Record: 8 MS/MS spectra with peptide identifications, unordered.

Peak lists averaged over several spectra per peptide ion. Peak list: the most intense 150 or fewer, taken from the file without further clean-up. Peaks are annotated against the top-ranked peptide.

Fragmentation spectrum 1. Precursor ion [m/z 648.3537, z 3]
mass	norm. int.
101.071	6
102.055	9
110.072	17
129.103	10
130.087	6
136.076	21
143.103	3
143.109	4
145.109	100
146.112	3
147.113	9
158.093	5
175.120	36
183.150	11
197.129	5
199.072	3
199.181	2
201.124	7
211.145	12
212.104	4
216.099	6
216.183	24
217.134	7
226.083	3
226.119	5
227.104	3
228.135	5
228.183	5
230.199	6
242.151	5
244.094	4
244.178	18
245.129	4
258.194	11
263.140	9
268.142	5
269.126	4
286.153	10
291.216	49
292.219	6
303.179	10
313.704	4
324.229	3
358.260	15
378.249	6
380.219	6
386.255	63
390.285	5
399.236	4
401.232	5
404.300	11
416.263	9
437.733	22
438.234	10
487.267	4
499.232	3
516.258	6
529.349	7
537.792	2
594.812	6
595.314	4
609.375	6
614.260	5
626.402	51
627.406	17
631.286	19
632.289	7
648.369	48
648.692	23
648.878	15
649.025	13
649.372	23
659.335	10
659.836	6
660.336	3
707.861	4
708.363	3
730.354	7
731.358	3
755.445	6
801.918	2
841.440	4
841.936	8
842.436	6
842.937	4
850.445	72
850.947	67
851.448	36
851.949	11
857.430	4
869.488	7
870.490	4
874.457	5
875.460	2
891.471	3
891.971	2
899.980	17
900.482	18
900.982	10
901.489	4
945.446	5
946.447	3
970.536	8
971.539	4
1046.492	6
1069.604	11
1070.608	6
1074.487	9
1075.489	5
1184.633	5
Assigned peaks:
175.120,y1
303.179,y2
416.263,y3
529.349,y4
626.402,y5
313.704,y5^2+
755.445,y6
869.488,y7
970.536,y8
1069.604,y9
1184.633,y10
801.918,y13^2+
850.445,y14^2+
244.178,b1
380.219,b5^2+
874.457,b6
437.733,b6^2+
487.267,b7^2+
537.792,b8^2+
594.812,b9^2+
659.335,b10^2+
707.861,b11^2+
158.093,y1-NH3
286.153,y2-NH3
399.236,y3-NH3
609.375,y5-NH3
841.440,y14-H2O^2+
841.936,y14-NH3^2+
857.430,b6-NH3
216.183,a1
183.150,int. PL-CO
201.124,int. VT
211.145,int. PL
216.099,int. TN
217.134,int. PF-CO
226.083,int. NE-H2O
227.104,int. EP
242.151,int. IQ
244.094,int. NE
245.129,int. PF
324.229,int. PLI
401.232,int. PFR
516.258,int. PFRD
631.286,int. PFRDD
730.354,int. PFRDDV
101.071,immonium Q
102.055,immonium E
145.109,tag ion
146.112,tag ion isotope
438.234,b6^2+ isotope
595.314,b9^2+ isotope
627.406,y5 isotope
632.289,int. PFRDD isotope
659.836,b10^2+ isotope
660.336,b10^2+ 2nd isotope
708.363,b11^2+ isotope
731.358,int. PFRDDV isotope
842.436,y14-NH3^2+ isotope
842.937,y14-NH3^2+ 2nd isotope
850.947,y14^2+ isotope
851.448,y14^2+ 2nd isotope
851.949,y14^2+ 3rd isotope
870.490,y7 isotope
875.460,b6 isotope
971.539,y8 isotope
1070.608,y9 isotope
Putative peptide: (itraq4)-VPFRDDVTNEPLIQR
Conf.: very high

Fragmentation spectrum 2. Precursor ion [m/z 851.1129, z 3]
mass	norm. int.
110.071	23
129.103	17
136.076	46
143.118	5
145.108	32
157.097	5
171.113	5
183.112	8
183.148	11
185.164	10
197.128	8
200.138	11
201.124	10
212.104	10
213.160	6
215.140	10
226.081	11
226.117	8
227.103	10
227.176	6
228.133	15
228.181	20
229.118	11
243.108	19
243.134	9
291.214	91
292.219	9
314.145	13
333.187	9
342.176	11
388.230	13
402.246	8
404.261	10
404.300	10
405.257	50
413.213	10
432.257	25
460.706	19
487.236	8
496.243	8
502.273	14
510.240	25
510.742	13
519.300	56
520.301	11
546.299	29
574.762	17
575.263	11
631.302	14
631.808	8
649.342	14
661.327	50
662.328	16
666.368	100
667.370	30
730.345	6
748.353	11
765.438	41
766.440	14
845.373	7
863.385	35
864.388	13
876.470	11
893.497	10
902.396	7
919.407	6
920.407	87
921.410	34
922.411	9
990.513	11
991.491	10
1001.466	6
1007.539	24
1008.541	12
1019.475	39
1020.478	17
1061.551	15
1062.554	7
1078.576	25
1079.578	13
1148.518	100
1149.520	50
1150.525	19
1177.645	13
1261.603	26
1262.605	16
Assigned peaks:
291.214,y1
405.257,y2
519.300,y3
666.368,y4
765.438,y5
893.497,y6
1007.539,y7
1078.576,y8
1177.645,y9
333.187,b2
432.257,b3
546.299,b4
661.327,b5
748.353,b6
863.385,b7
920.407,b8
1019.475,b9
1148.518,b10
1261.603,b11
388.230,y2-NH3
502.273,y3-NH3
649.342,y4-NH3
876.470,y6-NH3
990.513,y7-NH3
1061.551,y8-NH3
730.345,b6-H2O
845.373,b7-H2O
902.396,b8-H2O
1001.466,b9-H2O
404.261,a3
991.491,a9
129.103,int. GV-CO
143.118,int. VA-CO
157.097,int. GV
171.113,int. VA
185.164,int. LV-CO
200.138,int. QV-CO
201.124,int. VE-CO
213.160,int. LV
215.140,int. EI-CO
227.176,int. IL
228.133,int. QV
229.118,int. VE
243.108,int. NQ
243.134,int. EI
314.145,int. ANQ
342.176,int. NQV
413.213,int. VANQ
145.108,tag ion
292.219,y1 isotope
520.301,y3 isotope
662.328,b5 isotope
667.370,y4 isotope
766.440,y5 isotope
864.388,b7 isotope
921.410,b8 isotope
922.411,b8 2nd isotope
1008.541,y7 isotope
1020.478,b9 isotope
1062.554,y8-NH3 isotope
1079.578,y8 isotope
1149.520,b10 isotope
1150.525,b10 2nd isotope
1262.605,b11 isotope
Putative peptide: (itraq4)-TSVNDSDGVEILVANQVFNNK(itraq4)
Conf.: very high

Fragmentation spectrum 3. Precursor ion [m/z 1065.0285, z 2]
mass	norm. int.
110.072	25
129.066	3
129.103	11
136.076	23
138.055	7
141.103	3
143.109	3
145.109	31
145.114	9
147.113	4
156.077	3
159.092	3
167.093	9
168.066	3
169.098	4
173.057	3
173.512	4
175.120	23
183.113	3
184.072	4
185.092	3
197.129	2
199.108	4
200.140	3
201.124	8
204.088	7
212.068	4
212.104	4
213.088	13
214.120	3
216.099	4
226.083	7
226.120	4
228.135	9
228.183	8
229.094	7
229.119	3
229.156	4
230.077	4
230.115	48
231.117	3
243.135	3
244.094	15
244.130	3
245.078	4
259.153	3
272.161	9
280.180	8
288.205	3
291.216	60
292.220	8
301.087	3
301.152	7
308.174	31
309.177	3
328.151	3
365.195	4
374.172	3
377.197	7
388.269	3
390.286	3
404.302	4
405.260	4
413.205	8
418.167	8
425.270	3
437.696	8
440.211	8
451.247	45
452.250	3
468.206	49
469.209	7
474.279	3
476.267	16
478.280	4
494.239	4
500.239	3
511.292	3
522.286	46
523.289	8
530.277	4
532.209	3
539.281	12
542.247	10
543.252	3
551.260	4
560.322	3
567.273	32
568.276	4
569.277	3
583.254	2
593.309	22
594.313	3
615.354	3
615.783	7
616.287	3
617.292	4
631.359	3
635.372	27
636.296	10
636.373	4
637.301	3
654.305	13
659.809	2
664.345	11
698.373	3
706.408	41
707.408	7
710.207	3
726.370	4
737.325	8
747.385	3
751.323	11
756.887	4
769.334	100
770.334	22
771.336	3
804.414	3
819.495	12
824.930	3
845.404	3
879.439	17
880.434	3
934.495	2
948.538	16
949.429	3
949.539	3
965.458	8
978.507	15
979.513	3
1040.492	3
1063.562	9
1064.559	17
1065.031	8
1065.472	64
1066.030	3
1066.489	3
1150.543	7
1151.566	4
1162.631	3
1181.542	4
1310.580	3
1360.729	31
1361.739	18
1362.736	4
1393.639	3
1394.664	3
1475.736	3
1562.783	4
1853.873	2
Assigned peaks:
291.216,y1
451.247,y2
522.286,y3
635.372,y4
706.408,y5
819.495,y6
948.538,y7
1162.631,y9
1360.729,y11
1475.736,y12
1562.783,y13
308.174,b1
468.206,b2
567.273,b3
654.305,b4
769.334,b5
1181.542,b9
1310.580,b10
636.296,b4-H2O
751.323,b5-H2O
949.429,b7-H2O
280.180,a1
440.211,a2
539.281,a3
1065.031,precursor^2+
183.113,int. TV-H2O
185.092,int. DP-CO
199.108,int. PT
201.124,int. TV
213.088,int. DP
243.135,int. EI
245.078,int. DE
413.205,int. DPTV
542.247,int. PTVDE
136.076,immonium Y
145.109,tag ion
292.220,y1 isotope
309.177,b1 isotope
452.250,y2 isotope
469.209,b2 isotope
523.289,y3 isotope
543.252,int. PTVDE isotope
568.276,b3 isotope
569.277,b3 2nd isotope
636.373,y4 isotope
637.301,b4-H2O isotope
707.408,y5 isotope
770.334,b5 isotope
771.336,b5 2nd isotope
949.539,y7 isotope
1361.739,y11 isotope
1362.736,y11 2nd isotope
Putative peptide: (itraq4)-YC(cam)VSDPTVDEIALAC(cam)K(itraq4)
Conf.: very high

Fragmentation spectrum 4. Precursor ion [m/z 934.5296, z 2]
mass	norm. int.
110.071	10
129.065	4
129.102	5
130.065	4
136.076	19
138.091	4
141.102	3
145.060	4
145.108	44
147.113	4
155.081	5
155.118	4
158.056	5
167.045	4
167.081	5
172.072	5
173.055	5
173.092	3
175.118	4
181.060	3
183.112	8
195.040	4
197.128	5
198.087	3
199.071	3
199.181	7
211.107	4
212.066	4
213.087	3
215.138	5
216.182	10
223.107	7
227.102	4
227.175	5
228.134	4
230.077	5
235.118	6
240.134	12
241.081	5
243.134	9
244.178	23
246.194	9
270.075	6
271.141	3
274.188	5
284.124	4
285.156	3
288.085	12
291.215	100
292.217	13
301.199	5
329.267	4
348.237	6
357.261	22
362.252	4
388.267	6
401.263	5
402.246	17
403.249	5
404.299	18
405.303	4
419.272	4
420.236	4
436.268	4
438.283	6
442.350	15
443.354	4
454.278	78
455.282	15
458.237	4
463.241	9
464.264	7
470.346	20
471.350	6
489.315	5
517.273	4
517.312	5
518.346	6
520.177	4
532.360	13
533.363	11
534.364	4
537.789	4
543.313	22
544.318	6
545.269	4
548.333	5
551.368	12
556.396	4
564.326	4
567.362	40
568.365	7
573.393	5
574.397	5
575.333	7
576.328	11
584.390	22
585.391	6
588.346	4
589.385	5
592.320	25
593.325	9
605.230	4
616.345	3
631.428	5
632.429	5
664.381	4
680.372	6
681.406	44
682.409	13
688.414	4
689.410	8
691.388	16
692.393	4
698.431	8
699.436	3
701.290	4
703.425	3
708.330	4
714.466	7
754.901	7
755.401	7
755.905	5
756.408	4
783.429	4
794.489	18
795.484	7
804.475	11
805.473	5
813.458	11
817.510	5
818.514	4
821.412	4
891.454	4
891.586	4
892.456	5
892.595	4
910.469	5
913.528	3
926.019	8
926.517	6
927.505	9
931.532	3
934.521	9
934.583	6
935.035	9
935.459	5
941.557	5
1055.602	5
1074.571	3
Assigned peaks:
291.215,y1
454.278,y2
567.362,y3
681.406,y4
794.489,y5
941.557,y6
1055.602,y7
244.178,b1
357.261,b2
470.346,b3
584.390,b4
698.431,b5
813.458,b6
927.505,b7
1074.571,b8
274.188,y1-NH3
436.268,y2-H2O
664.381,y4-NH3
910.469,b7-NH3
216.182,a1
329.267,a2
442.350,a3
556.396,a4
926.019,precursor-NH3^2+
934.521,precursor^2+
199.181,int. II-CO
227.175,int. II
228.134,int. IN
230.077,int. ND
136.076,immonium Y
145.108,tag ion
292.217,y1 isotope
443.354,a3 isotope
455.282,y2 isotope
471.350,b3 isotope
568.365,y3 isotope
585.391,b4 isotope
682.409,y4 isotope
699.436,b5 isotope
795.484,y5 isotope
926.517,precursor-NH3^2+ isotope
935.035,precursor^2+ isotope
Putative peptide: (itraq4)-VIINNDNFLNLYK(itraq4)
Conf.: very high

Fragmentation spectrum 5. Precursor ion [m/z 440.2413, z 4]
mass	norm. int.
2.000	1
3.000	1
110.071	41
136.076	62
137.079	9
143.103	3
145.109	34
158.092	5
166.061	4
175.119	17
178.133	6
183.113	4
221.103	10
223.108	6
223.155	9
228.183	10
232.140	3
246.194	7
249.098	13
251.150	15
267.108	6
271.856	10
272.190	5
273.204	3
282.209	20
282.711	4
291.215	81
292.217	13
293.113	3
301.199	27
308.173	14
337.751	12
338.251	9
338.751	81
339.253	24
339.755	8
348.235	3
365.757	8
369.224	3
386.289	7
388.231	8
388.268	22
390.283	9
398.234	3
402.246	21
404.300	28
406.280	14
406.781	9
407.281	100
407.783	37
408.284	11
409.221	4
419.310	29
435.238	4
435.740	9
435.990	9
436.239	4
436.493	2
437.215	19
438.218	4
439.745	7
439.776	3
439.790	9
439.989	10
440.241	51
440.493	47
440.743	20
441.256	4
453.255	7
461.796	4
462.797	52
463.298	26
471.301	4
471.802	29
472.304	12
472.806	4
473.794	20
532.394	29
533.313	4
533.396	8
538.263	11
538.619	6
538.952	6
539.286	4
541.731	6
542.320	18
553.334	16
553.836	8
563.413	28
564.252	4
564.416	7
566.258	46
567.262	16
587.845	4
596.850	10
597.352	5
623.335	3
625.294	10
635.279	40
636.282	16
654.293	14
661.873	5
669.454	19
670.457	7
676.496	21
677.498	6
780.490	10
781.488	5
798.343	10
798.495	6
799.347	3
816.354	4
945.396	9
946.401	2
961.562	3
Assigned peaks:
291.215,y1
563.413,y2
282.209,y2^2+
676.496,y3
338.751,y3^2+
407.281,y4^2+
271.856,y4^3+
471.802,y5^2+
553.334,y6^2+
369.224,y6^3+
596.850,y7^2+
398.234,y7^3+
308.173,b1
437.215,b2
566.258,b3
816.354,b5
945.396,b6
541.731,b7^2+
273.204,y1-H2O
462.797,y5-H2O^2+
587.845,y7-H2O^2+
635.279,b4-H2O
798.343,b5-H2O
409.221,a2
538.263,a3
435.740,precursor-H2O^4+
440.241,precursor^4+
223.155,int. HL-CO
249.098,int. EH-H2O
251.150,int. HL
267.108,int. EH
293.113,int. YE
386.289,int. LK(itraq4)
110.071,immonium H
136.076,immonium Y
145.109,tag ion
137.079,immonium Y isotope
272.190,y4^3+ isotope
282.711,y2^2+ isotope
292.217,y1 isotope
339.253,y3^2+ isotope
339.755,y3^2+ 2nd isotope
407.783,y4^2+ isotope
408.284,y4^2+ 2nd isotope
435.990,precursor-H2O^4+ isotope
436.239,precursor-H2O^4+ 2nd isotope
436.493,precursor-H2O^4+ 3rd isotope
438.218,b2 isotope
440.493,precursor^4+ isotope
440.743,precursor^4+ 2nd isotope
463.298,y5-H2O^2+ isotope
472.304,y5^2+ isotope
472.806,y5^2+ 2nd isotope
553.836,y6^2+ isotope
564.416,y2 isotope
567.262,b3 isotope
597.352,y7^2+ isotope
636.282,b4-H2O isotope
677.498,y3 isotope
799.347,b5-H2O isotope
946.401,b6 isotope
Putative peptide: (itraq4)-YEESYEHLK(itraq4)K(itraq4)
Conf.: very high

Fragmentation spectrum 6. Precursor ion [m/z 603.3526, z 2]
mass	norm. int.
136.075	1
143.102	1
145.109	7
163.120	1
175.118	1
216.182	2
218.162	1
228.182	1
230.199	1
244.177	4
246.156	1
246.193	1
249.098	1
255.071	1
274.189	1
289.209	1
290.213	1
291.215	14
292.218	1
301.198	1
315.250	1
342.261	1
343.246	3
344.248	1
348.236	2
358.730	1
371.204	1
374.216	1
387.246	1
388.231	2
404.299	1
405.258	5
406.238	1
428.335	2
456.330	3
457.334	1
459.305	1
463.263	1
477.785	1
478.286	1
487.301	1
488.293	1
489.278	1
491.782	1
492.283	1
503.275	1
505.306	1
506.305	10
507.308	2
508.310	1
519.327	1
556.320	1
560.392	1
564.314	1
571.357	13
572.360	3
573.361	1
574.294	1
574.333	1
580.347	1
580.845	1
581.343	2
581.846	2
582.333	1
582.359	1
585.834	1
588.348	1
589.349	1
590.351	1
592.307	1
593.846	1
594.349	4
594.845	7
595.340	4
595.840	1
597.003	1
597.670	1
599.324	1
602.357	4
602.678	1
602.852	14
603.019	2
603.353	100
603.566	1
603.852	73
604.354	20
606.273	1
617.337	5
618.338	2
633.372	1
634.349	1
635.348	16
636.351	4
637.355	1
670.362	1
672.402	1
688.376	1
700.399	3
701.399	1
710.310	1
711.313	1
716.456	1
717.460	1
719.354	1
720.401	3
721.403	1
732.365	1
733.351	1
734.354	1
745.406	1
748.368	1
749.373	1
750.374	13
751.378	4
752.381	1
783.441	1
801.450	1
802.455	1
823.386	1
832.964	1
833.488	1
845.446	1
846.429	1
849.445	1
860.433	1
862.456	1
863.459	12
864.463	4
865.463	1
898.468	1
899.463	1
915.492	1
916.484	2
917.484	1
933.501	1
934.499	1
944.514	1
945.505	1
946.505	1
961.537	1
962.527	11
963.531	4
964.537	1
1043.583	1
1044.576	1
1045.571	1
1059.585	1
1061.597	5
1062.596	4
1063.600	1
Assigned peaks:
291.215,y1
405.258,y2
506.305,y3
635.348,y4
750.374,y5
863.459,y6
962.527,y7
244.177,b1
343.246,b2
456.330,b3
571.357,b4
700.399,b5
801.450,b6
915.492,b7
274.189,y1-NH3
387.246,y2-H2O
388.231,y2-NH3
488.293,y3-H2O
489.278,y3-NH3
617.337,y4-H2O
732.365,y5-H2O
733.351,y5-NH3
845.446,y6-H2O
846.429,y6-NH3
944.514,y7-H2O
945.505,y7-NH3
783.441,b6-H2O
898.468,b7-NH3
216.182,a1
315.250,a2
428.335,a3
672.402,a5
594.349,precursor-H2O^2+
594.845,precursor-NH3^2+
603.353,precursor^2+
145.109,tag ion
292.218,y1 isotope
344.248,b2 isotope
457.334,b3 isotope
507.308,y3 isotope
508.310,y3 2nd isotope
572.360,b4 isotope
573.361,b4 2nd isotope
595.340,precursor-NH3^2+ isotope
595.840,precursor-NH3^2+ 2nd isotope
603.852,precursor^2+ isotope
604.354,precursor^2+ 2nd isotope
618.338,y4-H2O isotope
636.351,y4 isotope
637.355,y4 2nd isotope
701.399,b5 isotope
734.354,y5-NH3 isotope
751.378,y5 isotope
752.381,y5 2nd isotope
802.455,b6 isotope
864.463,y6 isotope
865.463,y6 2nd isotope
946.505,y7-NH3 isotope
963.531,y7 isotope
964.537,y7 2nd isotope
Putative peptide: (itraq4)-VVLDETNK(itraq4)
Conf.: very high

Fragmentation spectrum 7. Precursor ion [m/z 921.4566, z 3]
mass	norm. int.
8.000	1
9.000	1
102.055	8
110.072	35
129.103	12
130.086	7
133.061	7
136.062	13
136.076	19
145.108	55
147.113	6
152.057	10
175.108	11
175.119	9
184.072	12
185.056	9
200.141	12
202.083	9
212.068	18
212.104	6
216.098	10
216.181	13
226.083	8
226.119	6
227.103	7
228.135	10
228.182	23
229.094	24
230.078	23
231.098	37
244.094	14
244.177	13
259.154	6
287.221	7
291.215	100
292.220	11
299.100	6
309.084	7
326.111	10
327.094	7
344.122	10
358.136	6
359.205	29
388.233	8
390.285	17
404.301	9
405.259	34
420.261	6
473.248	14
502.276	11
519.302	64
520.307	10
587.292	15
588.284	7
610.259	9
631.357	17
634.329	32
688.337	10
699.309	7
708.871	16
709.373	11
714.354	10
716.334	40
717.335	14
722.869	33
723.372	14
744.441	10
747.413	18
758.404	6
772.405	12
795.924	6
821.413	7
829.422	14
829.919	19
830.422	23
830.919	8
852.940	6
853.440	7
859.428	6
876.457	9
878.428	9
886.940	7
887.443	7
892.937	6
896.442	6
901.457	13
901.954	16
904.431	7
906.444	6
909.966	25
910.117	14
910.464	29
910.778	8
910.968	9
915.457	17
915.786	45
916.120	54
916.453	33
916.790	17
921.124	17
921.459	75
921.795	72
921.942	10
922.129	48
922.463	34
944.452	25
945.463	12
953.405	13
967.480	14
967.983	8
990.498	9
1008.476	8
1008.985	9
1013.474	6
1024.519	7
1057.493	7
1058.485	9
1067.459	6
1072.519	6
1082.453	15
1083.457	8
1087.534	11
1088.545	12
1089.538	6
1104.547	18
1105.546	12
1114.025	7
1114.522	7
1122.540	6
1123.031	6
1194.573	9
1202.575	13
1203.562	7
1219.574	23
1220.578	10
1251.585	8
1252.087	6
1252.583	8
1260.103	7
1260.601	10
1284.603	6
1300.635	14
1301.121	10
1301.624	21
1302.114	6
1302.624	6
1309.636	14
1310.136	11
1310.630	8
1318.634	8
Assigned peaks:
291.215,y1
405.259,y2
519.302,y3
634.329,y4
747.413,y5
876.457,y6
990.498,y7
1104.547,y8
1219.574,y9
1318.634,y10
795.924,y11^2+
852.940,y12^2+
909.966,y13^2+
967.480,y14^2+
1088.545,y16^2+
1202.575,y18^2+
1260.103,y19^2+
244.177,b1
359.205,b2
473.248,b3
587.292,b4
716.334,b5
829.422,b6
944.452,b7
1058.485,b8
722.869,b10^2+
772.405,b11^2+
829.919,b12^2+
886.940,b13^2+
1008.476,b15^2+
1122.540,b17^2+
388.233,y2-NH3
502.276,y3-NH3
859.428,y6-NH3
1300.635,y10-H2O
1301.624,y10-NH3
901.457,y13-NH3^2+
1251.585,y19-NH3^2+
699.309,b5-NH3
714.354,b10-NH3^2+
821.413,b12-NH3^2+
878.428,b13-NH3^2+
1114.025,b17-NH3^2+
216.181,a1
688.337,a5
916.453,a7
915.457,precursor-H2O^3+
915.786,precursor-NH3^3+
921.459,precursor^3+
202.083,int. DN-CO
216.098,int. NE-CO
226.083,int. NE-H2O
229.094,int. NN
230.078,int. DN
244.094,int. NE
344.122,int. DNN
358.136,int. NNE
102.055,immonium E
145.108,tag ion
292.220,y1 isotope
520.307,y3 isotope
717.335,b5 isotope
723.372,b10^2+ isotope
830.422,b12^2+ isotope
830.919,b12^2+ 2nd isotope
853.440,y12^2+ isotope
887.443,b13^2+ isotope
901.954,y13-NH3^2+ isotope
910.464,y13^2+ isotope
910.968,y13^2+ 2nd isotope
916.120,precursor-NH3^3+ isotope
921.795,precursor^3+ isotope
922.129,precursor^3+ 2nd isotope
922.463,precursor^3+ 3rd isotope
945.463,b7 isotope
967.983,y14^2+ isotope
1008.985,b15^2+ isotope
1105.546,y8 isotope
1114.522,b17-NH3^2+ isotope
1123.031,b17^2+ isotope
1220.578,y9 isotope
1252.087,y19-NH3^2+ isotope
1252.583,y19-NH3^2+ 2nd isotope
1260.601,y19^2+ isotope
1302.624,y10-NH3 isotope
Putative peptide: (itraq4)-VDNNEIDNNK(itraq4)VDNNEIDNNK(itraq4)
Conf.: very high

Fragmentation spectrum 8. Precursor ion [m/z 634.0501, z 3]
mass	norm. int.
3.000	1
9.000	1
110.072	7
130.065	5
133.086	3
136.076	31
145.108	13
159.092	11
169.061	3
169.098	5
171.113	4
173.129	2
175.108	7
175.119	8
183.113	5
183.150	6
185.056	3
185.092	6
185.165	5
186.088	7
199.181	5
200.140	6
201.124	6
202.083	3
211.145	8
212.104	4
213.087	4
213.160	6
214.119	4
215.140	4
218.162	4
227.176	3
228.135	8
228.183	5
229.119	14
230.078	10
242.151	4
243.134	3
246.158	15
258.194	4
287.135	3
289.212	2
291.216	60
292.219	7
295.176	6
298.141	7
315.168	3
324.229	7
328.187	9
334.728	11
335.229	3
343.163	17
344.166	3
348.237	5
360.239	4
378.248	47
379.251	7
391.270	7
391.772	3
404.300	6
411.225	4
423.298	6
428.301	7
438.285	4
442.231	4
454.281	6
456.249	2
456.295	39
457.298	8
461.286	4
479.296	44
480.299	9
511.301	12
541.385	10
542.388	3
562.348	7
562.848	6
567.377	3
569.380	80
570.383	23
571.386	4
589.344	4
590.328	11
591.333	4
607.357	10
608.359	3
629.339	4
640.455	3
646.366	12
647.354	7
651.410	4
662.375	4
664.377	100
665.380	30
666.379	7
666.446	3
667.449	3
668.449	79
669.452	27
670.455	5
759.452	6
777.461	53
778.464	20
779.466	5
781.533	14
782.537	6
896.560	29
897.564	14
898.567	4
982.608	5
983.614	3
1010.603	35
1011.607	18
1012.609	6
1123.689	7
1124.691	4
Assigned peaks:
291.216,y1
378.248,y2
479.296,y3
607.357,y4
664.377,y5
777.461,y6
246.158,b1
456.295,b3
569.380,b4
668.449,b5
781.533,b6
896.560,b7
1010.603,b8
1123.689,b9
360.239,y2-H2O
461.286,y3-H2O
589.344,y4-H2O
590.328,y4-NH3
295.176,y4-H2O^2+
646.366,y5-H2O
647.354,y5-NH3
759.452,y6-H2O
438.285,b3-H2O
218.162,a1
428.301,a3
541.385,a4
640.455,a5
982.608,a8
171.113,int. IG
183.150,int. PL-CO
185.165,int. IV-CO
186.088,int. GQ
199.181,int. LI-CO
200.140,int. NI-CO
201.124,int. LD-CO
202.083,int. DN-CO
211.145,int. PL
213.160,int. IV
227.176,int. LI
228.135,int. NI
229.119,int. LD
230.078,int. DN
287.135,int. GQT
324.229,int. PLI
328.187,int. VLD
343.163,int. LDN
423.298,int. PLIV
442.231,int. VLDN
456.249,int. LDNI
651.410,int. PLIVLD
145.108,tag ion
292.219,y1 isotope
344.166,int. LDN isotope
379.251,y2 isotope
457.298,b3 isotope
480.299,y3 isotope
542.388,a4 isotope
570.383,b4 isotope
571.386,b4 2nd isotope
591.333,y4-NH3 isotope
608.359,y4 isotope
665.380,y5 isotope
666.379,y5 2nd isotope
669.452,b5 isotope
670.455,b5 2nd isotope
778.464,y6 isotope
779.466,y6 2nd isotope
782.537,b6 isotope
897.564,b7 isotope
898.567,b7 2nd isotope
983.614,a8 isotope
1011.607,b8 isotope
1012.609,b8 2nd isotope
1124.691,b9 isotope
Putative peptide: (itraq4)-TPLIVLDNIIGQTSK(itraq4)
Conf.: very high

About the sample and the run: Sample organism: Plasmodium falciparum. MS/MS fragmentation: HCD.